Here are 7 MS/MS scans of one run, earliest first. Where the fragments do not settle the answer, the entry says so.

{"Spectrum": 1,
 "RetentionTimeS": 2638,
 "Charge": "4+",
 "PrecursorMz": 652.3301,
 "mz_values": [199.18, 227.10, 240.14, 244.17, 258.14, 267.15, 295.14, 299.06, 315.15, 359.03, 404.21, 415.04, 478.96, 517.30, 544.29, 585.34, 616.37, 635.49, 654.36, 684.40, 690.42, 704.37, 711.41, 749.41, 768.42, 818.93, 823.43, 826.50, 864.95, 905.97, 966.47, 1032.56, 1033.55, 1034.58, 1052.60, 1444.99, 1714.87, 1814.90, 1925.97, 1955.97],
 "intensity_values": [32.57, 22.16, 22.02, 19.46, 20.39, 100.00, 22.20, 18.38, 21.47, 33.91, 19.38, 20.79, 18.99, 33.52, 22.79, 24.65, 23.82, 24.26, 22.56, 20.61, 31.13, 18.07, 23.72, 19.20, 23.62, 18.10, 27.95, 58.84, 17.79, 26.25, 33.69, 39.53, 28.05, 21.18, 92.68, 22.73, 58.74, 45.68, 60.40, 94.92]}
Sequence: FFSN[+0.9840]GKNGSVEEEKPEPLVIEQK
Posterior probability: 45%
Could also be: FFSNGKN[+0.9840]GSVEEEKPEPLVIEQK, probability 45%
Fragment annotation, assuming the first:
ion	m/z
y3+	404.21
y4+	517.30
y5+	616.37
y7+	826.50
y9+	1052.60
b2+	295.14
y2-NH3+	258.14
a2+	267.15

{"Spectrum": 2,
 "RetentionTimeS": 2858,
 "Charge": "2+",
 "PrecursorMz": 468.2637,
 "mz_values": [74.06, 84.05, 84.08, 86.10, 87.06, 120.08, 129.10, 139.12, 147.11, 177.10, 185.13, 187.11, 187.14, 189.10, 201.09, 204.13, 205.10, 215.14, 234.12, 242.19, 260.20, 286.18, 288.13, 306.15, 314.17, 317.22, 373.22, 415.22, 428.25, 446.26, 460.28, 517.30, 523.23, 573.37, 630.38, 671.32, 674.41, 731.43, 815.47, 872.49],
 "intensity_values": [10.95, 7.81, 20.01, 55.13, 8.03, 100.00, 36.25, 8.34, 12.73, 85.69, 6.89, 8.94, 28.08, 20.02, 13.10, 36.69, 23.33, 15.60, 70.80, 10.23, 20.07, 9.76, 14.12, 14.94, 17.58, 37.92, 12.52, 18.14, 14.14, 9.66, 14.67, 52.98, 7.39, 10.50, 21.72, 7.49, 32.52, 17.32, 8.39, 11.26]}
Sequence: GFTLAE[+57.0215]LK
Posterior probability: 70%
Fragment annotation:
ion	m/z
y1+	147.11
y2+	260.20
y3+	446.26
y4+	517.30
y5+	630.38
y6+	731.43
b2+	205.10
b3+	306.15
y1-H2O+	129.10
y2-H2O+	242.19
y3-H2O+	428.25
b3-H2O+	288.13
a2+	177.10
internal-LA	185.13
internal-TL-CO	187.14
internal-TL	215.14
internal-TLA	286.18
T immonium	74.06
K-NH3 immonium	84.08
L/I immonium	86.10
F immonium	120.08

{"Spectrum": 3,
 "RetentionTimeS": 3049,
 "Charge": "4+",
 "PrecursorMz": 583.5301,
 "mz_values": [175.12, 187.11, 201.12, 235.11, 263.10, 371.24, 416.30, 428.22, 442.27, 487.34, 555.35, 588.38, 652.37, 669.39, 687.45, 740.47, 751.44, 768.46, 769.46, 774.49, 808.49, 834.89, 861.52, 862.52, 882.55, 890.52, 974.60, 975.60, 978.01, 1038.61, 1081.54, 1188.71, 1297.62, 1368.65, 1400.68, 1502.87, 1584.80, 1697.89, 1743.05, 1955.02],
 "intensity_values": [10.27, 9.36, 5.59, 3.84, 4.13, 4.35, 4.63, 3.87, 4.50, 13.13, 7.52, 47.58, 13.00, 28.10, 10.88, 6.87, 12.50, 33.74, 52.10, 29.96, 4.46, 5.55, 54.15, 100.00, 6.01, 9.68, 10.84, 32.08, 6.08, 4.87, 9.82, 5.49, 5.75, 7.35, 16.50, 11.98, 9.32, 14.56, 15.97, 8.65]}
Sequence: DVSTFLNWASEPEH[+57.0215]DDRKK
Posterior probability: 10%
Could also be: DVSTFLNWASEPEHD[+57.0215]DRKK, probability 5%; DVSTFLNWASEPEHDD[+57.0215]RKK, probability 5%; DVSTFLNWASEPE[+57.0215]HDDRKK, probability 5%
Positional isomers that this scan does not fully resolve.
Fragment annotation, assuming the first:
ion	m/z
y8+	1081.54
y10+	1297.62
y11+	1368.65
y13++	834.89
a2+	187.11

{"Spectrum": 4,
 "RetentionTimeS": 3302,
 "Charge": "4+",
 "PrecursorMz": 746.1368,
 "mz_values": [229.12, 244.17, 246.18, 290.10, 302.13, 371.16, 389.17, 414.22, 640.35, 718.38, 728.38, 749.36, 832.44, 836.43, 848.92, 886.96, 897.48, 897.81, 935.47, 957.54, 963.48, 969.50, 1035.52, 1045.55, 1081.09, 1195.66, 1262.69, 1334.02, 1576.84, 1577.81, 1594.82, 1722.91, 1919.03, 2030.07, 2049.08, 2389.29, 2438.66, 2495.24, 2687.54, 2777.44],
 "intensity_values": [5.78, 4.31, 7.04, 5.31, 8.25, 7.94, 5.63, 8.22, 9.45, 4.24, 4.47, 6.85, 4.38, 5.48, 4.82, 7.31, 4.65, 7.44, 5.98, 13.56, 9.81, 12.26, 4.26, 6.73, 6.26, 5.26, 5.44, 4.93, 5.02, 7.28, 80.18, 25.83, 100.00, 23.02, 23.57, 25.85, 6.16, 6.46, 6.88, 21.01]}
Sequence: VSDSVD[+57.0215]LLEPVKPFVAQMHNELTEVK
Posterior probability: 15%
Could also be: VSDSVDLLE[+57.0215]PVKPFVAQMHNELTEVK, probability 10%; VSDSVDLLEPVKPFVAQM[+57.0215]HNELTEVK, probability 10%; VSDSVDLLEPVK[+57.0215]PFVAQMHNELTEVK, probability 5%
Positional isomers that this scan does not fully resolve.
Fragment annotation, assuming the first:
ion	m/z
y2+	246.18
y7+	832.44
y8+	969.50
b3+	302.13
b4+	389.17
y24-H2O+	2777.44
b4-H2O+	371.16

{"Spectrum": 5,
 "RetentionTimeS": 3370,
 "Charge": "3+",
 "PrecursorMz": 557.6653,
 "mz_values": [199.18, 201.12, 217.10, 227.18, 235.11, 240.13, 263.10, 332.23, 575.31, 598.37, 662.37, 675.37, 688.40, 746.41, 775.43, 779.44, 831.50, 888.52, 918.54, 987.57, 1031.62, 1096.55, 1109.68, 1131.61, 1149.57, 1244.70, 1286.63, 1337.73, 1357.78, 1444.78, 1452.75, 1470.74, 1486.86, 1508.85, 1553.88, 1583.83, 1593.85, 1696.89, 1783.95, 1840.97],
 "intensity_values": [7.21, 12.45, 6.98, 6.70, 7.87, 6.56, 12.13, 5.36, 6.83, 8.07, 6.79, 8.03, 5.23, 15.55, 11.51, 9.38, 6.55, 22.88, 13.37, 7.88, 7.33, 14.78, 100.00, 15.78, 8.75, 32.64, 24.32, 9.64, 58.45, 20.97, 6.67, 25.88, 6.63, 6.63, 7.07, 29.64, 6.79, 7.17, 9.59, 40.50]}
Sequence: LAELNVISSVTALK[+57.0215]R
Posterior probability: 35%
Fragment annotation:
ion	m/z
y7+	831.50
y8+	918.54
y9+	1031.62
y13+	1486.86
y14++	779.44

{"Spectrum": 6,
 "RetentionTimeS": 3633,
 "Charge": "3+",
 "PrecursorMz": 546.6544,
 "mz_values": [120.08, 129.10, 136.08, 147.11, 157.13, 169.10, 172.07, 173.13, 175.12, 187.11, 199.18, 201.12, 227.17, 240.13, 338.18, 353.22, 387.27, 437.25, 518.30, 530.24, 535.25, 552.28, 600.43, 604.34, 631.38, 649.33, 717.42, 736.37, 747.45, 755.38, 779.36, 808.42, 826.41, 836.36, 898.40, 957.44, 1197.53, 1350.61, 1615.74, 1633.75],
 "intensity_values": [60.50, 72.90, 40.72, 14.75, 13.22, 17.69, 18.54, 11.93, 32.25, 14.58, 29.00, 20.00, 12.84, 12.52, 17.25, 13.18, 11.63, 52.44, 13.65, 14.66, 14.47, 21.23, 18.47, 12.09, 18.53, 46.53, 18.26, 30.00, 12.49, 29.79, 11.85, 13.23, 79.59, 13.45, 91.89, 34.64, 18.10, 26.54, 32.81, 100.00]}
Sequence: SIKPLDVPAIVD[+57.0215]SVK
Posterior probability: 35%
Fragment annotation:
ion	m/z
y1+	147.11
y5+	604.34
y6+	717.42
y12+++	437.25
b2+	201.12
y1-H2O+	129.10
a2+	173.13

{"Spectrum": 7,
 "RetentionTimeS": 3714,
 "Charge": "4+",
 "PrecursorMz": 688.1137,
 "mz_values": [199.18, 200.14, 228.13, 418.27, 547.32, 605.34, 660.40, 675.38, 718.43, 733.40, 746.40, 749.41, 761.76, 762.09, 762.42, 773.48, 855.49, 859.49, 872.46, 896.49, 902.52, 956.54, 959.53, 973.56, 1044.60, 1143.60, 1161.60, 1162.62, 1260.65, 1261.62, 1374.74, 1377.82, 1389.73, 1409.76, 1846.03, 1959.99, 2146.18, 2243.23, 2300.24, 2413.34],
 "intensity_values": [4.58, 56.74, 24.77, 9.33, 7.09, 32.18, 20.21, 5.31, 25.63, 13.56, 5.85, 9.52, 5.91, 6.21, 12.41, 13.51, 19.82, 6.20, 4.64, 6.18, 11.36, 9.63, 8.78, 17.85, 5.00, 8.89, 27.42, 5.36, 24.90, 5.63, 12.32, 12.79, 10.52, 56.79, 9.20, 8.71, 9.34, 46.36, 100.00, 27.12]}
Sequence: KPIH[+57.0215]AEPPSFVEQSTAAEILETGIK
Posterior probability: 20%
Could also be: KPIHAE[+57.0215]PPSFVEQSTAAEILETGIK, probability 10%; K[+57.0215]PIHAEPPSFVEQSTAAEILETGIK, probability 5%
Positional isomers that this scan does not fully resolve.
Fragment annotation, assuming the first:
ion	m/z
y4+	418.27
y5+	547.32
y6+	660.40
y7+	773.48
y8+	902.52
y9+	973.56
y10+	1044.60
b6+	733.40
b10+	1161.60
b12+	1389.73
y9-NH3+	956.54
b10-H2O+	1143.60

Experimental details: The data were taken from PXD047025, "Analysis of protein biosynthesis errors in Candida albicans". The biological material was derived from Candida albicans. Conditions of this sample: strain: T0; genotype: wild type; material: cells; medium: YPD; time: exponential phase (OD 1.0-1.5). For digestion, trypsin was used. The mass spectrometer was Q Exactive.